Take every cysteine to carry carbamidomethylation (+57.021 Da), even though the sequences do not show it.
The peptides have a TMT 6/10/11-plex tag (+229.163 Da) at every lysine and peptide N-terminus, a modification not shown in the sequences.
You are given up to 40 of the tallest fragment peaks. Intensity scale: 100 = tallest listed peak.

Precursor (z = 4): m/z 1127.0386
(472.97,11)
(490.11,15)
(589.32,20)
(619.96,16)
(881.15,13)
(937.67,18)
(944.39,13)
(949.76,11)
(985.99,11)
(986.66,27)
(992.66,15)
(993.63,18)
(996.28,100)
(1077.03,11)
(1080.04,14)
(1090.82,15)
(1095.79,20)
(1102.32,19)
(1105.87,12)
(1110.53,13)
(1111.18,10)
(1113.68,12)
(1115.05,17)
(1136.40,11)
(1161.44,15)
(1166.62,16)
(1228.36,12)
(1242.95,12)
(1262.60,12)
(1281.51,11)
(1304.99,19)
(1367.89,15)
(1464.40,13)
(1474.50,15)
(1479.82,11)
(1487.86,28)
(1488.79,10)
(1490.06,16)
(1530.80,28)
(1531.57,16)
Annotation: 589.32 (y3), 1111.18 (y18 2+), 1487.86 (y26 2+), 992.66 (b6), 1367.89 (b9), 1530.80 (b10), 1474.50 (b25 2+), 1102.32 (y18-H2O 2+), 1304.99 (b22-H2O 2+)
Hits: {"NQDEYLMDEYPTGTNAIVAVTAYTGYDMEDAMIVNK picked at isotope +1": "unlikely, 30%"}
Precursor neutral mass: 4504.125 Da (M+1 peak)

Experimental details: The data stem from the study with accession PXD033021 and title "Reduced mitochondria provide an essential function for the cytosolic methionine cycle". Source species: Paratrimastix pyriformis. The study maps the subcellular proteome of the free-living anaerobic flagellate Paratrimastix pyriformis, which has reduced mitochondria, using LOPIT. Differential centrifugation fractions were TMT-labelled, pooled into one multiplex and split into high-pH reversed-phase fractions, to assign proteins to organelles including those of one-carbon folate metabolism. Recorded for this sample: material: cells; tmt channels: differential centrifugation subcellular fractions (LOPIT). The digest was prepared with trypsin. The measurements used Orbitrap Fusion as the mass spectrometer and CID for fragmentation. Low-resolution MS/MS; allow 0.5 m/z on fragment masses.